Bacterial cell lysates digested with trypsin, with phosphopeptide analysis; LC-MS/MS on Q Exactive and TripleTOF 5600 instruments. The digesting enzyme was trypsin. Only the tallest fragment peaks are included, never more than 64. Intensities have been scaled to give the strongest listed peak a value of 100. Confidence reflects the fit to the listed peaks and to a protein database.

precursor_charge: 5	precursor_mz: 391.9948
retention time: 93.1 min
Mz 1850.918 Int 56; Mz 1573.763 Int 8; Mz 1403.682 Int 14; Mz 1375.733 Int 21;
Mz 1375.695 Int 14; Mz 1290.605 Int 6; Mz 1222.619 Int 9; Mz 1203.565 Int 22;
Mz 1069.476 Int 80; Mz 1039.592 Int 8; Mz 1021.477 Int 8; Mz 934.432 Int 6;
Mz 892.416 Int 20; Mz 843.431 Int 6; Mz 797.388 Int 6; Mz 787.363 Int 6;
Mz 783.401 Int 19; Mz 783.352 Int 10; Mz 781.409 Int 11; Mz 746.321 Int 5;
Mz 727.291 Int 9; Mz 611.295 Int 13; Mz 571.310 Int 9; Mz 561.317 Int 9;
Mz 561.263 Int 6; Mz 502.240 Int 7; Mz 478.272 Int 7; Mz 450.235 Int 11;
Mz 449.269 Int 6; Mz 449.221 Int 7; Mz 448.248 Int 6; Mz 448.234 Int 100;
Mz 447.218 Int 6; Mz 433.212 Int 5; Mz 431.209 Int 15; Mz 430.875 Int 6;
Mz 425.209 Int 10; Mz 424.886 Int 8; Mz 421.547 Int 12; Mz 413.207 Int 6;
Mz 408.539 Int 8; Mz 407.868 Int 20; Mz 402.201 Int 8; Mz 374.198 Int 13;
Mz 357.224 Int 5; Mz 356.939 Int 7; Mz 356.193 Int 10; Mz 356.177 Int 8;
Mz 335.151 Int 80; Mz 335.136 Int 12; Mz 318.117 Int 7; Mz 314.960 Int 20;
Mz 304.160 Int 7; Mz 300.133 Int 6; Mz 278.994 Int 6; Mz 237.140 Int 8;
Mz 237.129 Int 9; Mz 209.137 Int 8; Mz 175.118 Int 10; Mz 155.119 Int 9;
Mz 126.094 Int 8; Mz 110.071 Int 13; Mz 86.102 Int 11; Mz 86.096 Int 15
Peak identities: no assignments
Best hit: unidentified